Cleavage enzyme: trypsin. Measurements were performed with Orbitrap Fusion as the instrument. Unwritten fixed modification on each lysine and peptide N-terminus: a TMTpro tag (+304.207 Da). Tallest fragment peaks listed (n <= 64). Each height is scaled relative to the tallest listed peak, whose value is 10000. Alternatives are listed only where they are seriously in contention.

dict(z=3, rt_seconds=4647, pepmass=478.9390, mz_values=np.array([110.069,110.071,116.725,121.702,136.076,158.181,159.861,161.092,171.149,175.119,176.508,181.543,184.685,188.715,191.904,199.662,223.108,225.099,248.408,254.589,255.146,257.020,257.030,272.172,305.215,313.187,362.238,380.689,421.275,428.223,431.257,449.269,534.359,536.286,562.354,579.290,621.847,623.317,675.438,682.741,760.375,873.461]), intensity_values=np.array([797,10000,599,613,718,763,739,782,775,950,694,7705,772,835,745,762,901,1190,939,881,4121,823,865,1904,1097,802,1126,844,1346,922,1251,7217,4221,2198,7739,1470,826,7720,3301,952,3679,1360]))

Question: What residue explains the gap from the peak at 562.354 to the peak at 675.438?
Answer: The observed gap, 113.084, agrees with the residue mass of leucine or isoleucine (L/I), 113.084.

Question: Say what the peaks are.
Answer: imm. H (110.071); imm. Y (136.076); y1 (175.119); int HS (225.099); y2-NH3 (255.146); y2 (272.172); intact tag (305.215); b1 (362.238); y6 2+ (380.689); a2 (421.275); b2-H2O (431.257); b2 (449.269); a3 (534.359); y4 (536.286); b3 (562.354); b9-H2O 2+ (621.847); y5 (623.317); b4 (675.438); y6 (760.375); y7 (873.461)

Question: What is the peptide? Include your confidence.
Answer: {"GSLLHSYTPR": 0.99}

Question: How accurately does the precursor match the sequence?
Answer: Calculated m/z 478.9390 implies an error of 0.0 ppm.

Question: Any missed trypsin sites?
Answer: Zero missed sites.

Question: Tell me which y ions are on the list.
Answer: y1, y2, y4, y5, y6 and y7.